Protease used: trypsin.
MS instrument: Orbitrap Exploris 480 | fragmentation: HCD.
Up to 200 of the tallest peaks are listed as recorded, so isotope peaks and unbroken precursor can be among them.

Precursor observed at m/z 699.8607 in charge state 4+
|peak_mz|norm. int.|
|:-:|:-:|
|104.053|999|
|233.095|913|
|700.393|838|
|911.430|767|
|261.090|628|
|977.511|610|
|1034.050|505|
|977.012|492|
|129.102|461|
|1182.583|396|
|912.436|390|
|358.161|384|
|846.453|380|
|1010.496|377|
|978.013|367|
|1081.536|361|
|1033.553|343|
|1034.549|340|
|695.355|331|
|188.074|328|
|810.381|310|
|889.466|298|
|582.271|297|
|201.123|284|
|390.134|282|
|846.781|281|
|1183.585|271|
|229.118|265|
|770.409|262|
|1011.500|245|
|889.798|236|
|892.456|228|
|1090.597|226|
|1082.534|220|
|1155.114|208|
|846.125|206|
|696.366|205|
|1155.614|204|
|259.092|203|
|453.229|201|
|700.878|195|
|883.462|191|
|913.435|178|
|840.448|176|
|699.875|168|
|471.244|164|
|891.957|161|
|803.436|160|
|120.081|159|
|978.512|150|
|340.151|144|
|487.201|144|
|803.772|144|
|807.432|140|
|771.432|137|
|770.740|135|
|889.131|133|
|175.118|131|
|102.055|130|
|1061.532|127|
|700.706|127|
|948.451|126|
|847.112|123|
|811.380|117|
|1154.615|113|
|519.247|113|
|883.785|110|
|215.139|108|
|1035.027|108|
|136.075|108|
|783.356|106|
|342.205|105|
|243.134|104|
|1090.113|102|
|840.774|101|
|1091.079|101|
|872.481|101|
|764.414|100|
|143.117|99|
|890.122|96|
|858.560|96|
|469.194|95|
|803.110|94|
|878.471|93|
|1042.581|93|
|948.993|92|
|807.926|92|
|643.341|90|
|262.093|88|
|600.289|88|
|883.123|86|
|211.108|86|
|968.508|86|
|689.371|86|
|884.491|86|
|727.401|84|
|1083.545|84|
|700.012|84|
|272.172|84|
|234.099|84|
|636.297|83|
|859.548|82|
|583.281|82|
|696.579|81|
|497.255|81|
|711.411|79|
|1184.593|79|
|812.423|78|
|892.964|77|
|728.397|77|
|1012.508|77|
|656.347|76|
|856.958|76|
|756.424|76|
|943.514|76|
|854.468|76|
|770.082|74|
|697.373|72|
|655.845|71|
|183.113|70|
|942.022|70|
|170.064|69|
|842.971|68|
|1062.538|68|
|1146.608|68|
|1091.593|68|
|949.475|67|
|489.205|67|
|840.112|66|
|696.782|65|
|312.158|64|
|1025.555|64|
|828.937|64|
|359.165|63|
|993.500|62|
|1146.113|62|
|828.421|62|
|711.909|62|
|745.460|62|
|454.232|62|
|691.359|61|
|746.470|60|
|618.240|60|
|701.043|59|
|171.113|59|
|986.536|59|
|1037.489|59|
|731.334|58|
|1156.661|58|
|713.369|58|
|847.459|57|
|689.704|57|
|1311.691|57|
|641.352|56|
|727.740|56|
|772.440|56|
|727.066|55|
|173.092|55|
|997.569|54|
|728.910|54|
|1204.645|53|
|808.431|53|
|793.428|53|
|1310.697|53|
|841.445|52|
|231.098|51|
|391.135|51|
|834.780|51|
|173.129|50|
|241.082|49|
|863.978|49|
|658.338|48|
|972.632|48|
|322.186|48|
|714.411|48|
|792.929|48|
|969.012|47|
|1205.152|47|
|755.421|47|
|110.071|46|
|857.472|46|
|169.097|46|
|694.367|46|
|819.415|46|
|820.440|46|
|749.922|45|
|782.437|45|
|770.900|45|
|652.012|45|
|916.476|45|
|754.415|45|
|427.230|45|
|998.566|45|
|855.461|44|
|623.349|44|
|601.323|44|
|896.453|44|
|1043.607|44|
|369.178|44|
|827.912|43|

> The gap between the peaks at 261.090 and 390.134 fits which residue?
The gap amounts to 129.044; the matching residue is glutamate (E) at residue mass 129.043.

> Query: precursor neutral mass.
It comes to 2795.414 Da, via (m/z − 1.00728) × 4.

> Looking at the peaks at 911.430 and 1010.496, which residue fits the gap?
The gap is 99.066, which matches valine (V), residue mass 99.068.

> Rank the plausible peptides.
MEEVEIIGIKDTQKTAVTDIEMFR
Assignment confidence: near certain
Next best: nothing close

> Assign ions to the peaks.
175.118,y1
322.186,y2
453.229,y3
582.271,y4
695.355,y5
810.381,y6
911.430,y7
1010.496,y8
1081.536,y9
1182.583,y10
655.845,y11^2
827.912,y14^2
891.957,y15^2
977.012,y17^2
1033.553,y18^2
689.371,y18^3
727.066,y19^3
1154.615,y20^2
770.082,y20^3
803.110,y21^3
846.125,y22^3
889.131,y23^3
261.090,b2
390.134,b3
489.205,b4
618.240,b5
731.334,b6
583.281,y10-17^2
1146.113,y20-17^2
233.095,a2
143.117,internal IG-28
171.113,internal IG
173.092,internal TA
173.129,internal VT-28
183.113,internal VT-18
201.123,internal VT
211.108,internal EV-18
215.139,internal EI-28
229.118,internal EV
231.098,internal EE-28
241.082,internal EE-18
243.134,internal EI
259.092,internal EE
340.151,internal EEV-18
342.205,internal VEI
358.161,internal EEV
471.244,internal EVEI
487.201,internal EEVE
102.055,immonium E
104.053,immonium M
120.081,immonium F
234.099,a2 iso1
262.093,b2 iso1
359.165,internal EEV iso1
391.135,b3 iso1
454.232,y3 iso1
656.347,y11^2 iso1
689.704,y18^3 iso1
727.401,y19^3 iso1
727.740,y19^3 iso2
811.380,y6 iso1
828.421,y14^2 iso1
846.453,y22^3 iso1
846.781,y22^3 iso2
847.112,y22^3 iso3
889.466,y23^3 iso1
889.798,y23^3 iso2
892.456,y15^2 iso1
892.964,y15^2 iso2
912.436,y7 iso1
913.435,y7 iso2
977.511,y17^2 iso1
978.013,y17^2 iso2
978.512,y17^2 iso3
1011.500,y8 iso1
1012.508,y8 iso2
1034.050,y18^2 iso1
1034.549,y18^2 iso2
1082.534,y9 iso1
1083.545,y9 iso2
1146.608,y20-17^2 iso1
1155.114,y20^2 iso1
1155.614,y20^2 iso2
1183.585,y10 iso1
1184.593,y10 iso2

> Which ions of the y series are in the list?
y1, y2, y3, y4, y5, y6, y7, y8, y9, y10, y11, y14, y15, y17, y18, y19, y20, y21, y22 and y23.